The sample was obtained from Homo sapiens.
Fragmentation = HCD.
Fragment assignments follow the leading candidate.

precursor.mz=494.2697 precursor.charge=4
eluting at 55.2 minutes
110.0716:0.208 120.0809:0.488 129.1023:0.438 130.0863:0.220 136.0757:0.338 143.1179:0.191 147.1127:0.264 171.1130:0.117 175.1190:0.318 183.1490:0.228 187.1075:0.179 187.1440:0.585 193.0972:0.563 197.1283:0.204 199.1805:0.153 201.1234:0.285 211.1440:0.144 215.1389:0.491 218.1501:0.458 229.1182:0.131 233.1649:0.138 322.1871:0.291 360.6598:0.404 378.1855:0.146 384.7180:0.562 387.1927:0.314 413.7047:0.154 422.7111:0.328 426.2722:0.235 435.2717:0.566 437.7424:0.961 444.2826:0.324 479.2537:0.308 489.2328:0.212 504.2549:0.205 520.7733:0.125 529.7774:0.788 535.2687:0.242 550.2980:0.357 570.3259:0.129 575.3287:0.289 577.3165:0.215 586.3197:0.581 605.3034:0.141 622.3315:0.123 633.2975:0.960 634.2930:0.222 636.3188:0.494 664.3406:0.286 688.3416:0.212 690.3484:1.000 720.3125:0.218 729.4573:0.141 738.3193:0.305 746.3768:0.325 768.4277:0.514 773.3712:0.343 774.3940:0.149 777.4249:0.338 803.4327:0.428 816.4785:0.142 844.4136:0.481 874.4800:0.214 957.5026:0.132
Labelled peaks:
y1+ +K 147.1127
y2+ +A 218.1501
y5+ +STE 535.2687
y6+ +T 636.3188
y7+ +H 773.3712
y7++ 387.1927
y8+ +A 844.4136
y8++ 422.7111
y9+ +L 957.5026
y9++ 479.2537
y10++ +T 529.7774
y11++ +L 586.3197
b4+ 444.2826
b6+ +MD 690.3484
b7+ +I 803.4327
y1-H2O+ 129.1023
y1-NH3+ 130.0863
y2-NH3+ 201.1234
y7-H2O++ 378.1855
y8-H2O++ 413.7047
y10-H2O++ 520.7733
y11-H2O++ 577.3165
b4-H2O+ 426.2722
internal-LAH 322.1871
immonium H 110.0716
Candidates:
1. KTLTMDILTLAHTSTEAK, very strong
Mods: none | Elemental formula: C85H148N22O29S | Mass error: -0.3 ppm | Share of listed intensity explained: 42% | Protein match: Mucin-20 (MUC20, Q8N307) | Position in protein: 153-170